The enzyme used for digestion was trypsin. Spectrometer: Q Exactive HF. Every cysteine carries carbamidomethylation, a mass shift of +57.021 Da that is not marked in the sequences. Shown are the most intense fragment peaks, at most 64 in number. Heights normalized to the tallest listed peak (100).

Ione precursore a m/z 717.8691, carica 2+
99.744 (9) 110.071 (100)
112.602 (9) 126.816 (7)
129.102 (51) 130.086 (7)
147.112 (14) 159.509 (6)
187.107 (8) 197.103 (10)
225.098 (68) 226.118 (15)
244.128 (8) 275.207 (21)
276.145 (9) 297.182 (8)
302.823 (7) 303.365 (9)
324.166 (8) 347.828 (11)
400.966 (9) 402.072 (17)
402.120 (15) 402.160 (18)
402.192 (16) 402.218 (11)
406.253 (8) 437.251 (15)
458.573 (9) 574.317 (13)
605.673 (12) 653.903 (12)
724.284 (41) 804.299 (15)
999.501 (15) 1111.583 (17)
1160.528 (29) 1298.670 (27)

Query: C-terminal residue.
K (lysine).

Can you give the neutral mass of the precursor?
1433.724 Da, the result of (m/z minus 1.00728) times 2.

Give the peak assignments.
  147.112 y1
  275.207 y2
  1111.583 y9
  225.098 b2
  324.166 b3
  437.251 b4
  1160.528 b10
  129.102 y1-H2O
  130.086 y1-NH3
  197.103 a2
  187.107 SV internal
  244.128 DK internal
  110.071 imm(H)

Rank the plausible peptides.
HSVLHDQEVDKK - 0.99

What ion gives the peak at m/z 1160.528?
The peak at m/z 1160.528 comes from b10, that is, the first 10 residues (HSVLHDQEVD), charge 1+.

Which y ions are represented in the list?
y1, y2 and y9.